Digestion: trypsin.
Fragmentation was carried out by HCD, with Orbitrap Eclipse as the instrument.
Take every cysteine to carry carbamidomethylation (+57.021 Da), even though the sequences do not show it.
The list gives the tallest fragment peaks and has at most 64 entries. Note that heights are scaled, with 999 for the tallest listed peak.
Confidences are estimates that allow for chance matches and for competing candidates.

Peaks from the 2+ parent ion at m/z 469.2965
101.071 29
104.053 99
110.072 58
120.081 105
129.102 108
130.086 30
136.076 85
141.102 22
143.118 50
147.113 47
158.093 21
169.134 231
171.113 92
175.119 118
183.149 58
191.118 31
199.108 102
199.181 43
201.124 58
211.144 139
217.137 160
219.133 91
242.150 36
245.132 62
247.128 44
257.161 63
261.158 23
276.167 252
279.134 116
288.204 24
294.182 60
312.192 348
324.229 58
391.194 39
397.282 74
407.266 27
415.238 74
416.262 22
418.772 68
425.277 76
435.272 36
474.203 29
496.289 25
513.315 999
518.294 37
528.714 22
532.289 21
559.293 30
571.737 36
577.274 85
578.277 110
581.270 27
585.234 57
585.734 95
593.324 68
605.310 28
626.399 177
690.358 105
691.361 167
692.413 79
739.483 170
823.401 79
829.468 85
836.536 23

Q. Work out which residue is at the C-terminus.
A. It is arginine (R).

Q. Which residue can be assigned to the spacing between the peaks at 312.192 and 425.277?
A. With a residue mass of 113.084, leucine or isoleucine (L/I) matches the gap of 113.085.

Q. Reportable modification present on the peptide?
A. No modification to report.

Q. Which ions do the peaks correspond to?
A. y1 (175.119); y4 (416.262); y5 (513.315); y5^2 (257.161); y6 (626.399); y7 (739.483); y8 (836.536); y8^2 (418.772); b2 (199.108); b3 (312.192); b4 (425.277); y1-17 (158.093); y5-17 (496.289); b3-18 (294.182); b4-18 (407.266); a2 (171.113); a4 (397.282); int. PL-28 (183.149); int. PL (211.144); int. ALG (242.150); int. PLI (324.229)

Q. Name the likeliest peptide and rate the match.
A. TPLIPALGR, near certain, 99%
Looks chimeric with: LKGEMMDLQHGSLFLR, 4+, precursor 469.50. Ions: y2 (288.204); y3 (435.272); b5 (559.293); y6 (692.413); y7 (829.468)